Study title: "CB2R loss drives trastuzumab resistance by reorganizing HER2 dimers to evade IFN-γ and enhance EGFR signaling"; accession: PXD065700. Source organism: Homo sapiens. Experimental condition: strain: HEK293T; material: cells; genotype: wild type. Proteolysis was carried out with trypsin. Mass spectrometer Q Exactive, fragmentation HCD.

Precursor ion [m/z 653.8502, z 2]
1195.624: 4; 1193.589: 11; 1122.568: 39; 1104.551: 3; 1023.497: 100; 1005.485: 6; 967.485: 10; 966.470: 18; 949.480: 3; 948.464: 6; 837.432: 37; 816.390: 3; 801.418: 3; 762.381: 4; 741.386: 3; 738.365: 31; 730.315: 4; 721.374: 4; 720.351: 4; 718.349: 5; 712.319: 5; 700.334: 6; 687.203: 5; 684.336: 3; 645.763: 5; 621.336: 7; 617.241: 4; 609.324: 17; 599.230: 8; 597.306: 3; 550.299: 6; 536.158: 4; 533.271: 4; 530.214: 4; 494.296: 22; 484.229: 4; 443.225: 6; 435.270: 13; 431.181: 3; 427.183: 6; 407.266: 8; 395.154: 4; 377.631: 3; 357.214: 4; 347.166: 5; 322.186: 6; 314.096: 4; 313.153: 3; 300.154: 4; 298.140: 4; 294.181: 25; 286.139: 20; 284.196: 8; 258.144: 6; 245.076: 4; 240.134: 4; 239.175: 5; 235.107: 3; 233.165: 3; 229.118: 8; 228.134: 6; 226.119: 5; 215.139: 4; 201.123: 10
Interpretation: LAVGEVEDSIFK (very strong, 99%)
PTMs: none; Formula: C59H95N13O20; Calculated mass: 1305.6816 Da; Precursor error: +3.2 ppm; Explained intensity: 64%; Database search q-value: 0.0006; Cleavage: one end was not made by the enzyme; Residues the ladder does not order: F11-K12
Fragment ions:
1195.624: 4 = n/a; 1193.589: 11 = n/a; 1122.568: 39 = y10; 1104.551: 3 = y10-H2O; 1023.497: 100 = y9; 1005.485: 6 = y9-H2O; 967.485: 10 = n/a; 966.470: 18 = y8; 949.480: 3 = n/a; 948.464: 6 = y8-H2O; 837.432: 37 = y7; 816.390: 3 = n/a; 801.418: 3 = n/a; 762.381: 4 = n/a; 741.386: 3 = n/a; 738.365: 31 = y6; 730.315: 4 = n/a; 721.374: 4 = n/a; 720.351: 4 = y6-H2O; 718.349: 5 = n/a; 712.319: 5 = n/a; 700.334: 6 = n/a; 687.203: 5 = n/a; 684.336: 3 = n/a; 645.763: 5 = n/a; 621.336: 7 = n/a; 617.241: 4 = n/a; 609.324: 17 = y5; 599.230: 8 = n/a; 597.306: 3 = y11++; 550.299: 6 = n/a; 536.158: 4 = n/a; 533.271: 4 = n/a; 530.214: 4 = n/a; 494.296: 22 = y4; 484.229: 4 = n/a; 443.225: 6 = n/a; 435.270: 13 = n/a; 431.181: 3 = n/a; 427.183: 6 = n/a; 407.266: 8 = y3; 395.154: 4 = n/a; 377.631: 3 = n/a; 357.214: 4 = n/a; 347.166: 5 = n/a; 322.186: 6 = n/a; 314.096: 4 = n/a; 313.153: 3 = n/a; 300.154: 4 = n/a; 298.140: 4 = n/a; 294.181: 25 = y2; 286.139: 20 = int VGE; 284.196: 8 = b3; 258.144: 6 = n/a; 245.076: 4 = int ED; 240.134: 4 = n/a; 239.175: 5 = n/a; 235.107: 3 = n/a; 233.165: 3 = n/a; 229.118: 8 = int EV; 228.134: 6 = int AVG; 226.119: 5 = n/a; 215.139: 4 = n/a; 201.123: 10 = int SI